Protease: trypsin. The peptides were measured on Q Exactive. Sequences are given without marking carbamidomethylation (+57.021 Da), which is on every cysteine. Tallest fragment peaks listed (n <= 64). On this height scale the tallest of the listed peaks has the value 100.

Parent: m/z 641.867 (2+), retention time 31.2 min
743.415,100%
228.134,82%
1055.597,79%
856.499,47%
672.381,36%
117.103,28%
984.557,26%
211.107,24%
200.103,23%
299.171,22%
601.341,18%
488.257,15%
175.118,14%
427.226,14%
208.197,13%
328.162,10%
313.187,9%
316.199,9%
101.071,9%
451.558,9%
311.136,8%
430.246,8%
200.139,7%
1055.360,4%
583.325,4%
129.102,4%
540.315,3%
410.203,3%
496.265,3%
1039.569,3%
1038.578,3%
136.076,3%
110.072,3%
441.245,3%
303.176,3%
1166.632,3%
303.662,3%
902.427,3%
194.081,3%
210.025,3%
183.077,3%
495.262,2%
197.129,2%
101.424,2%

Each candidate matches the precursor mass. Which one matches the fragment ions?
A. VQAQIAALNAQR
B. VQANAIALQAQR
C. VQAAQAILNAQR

A, VQAQIAALNAQR. Matched b and y ions: 13 for A, 6 for B and 8 for C.

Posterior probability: 0.99
Interpreted peaks:
ion	m/z
y1	175.118
y2	303.176
y4	488.257
y5	601.341
y6	672.381
y7	743.415
y8	856.499
y9	984.557
y10	1055.597
b2	228.134
b3	299.171
b4	427.226
b5	540.315
y11-17	1166.632
b2-17	211.107
b4-17	410.203
a2	200.139
int. QA	200.103
int. AQI	313.187
int. QAQ	328.162
int. QAQI	441.245
immonium Q	101.071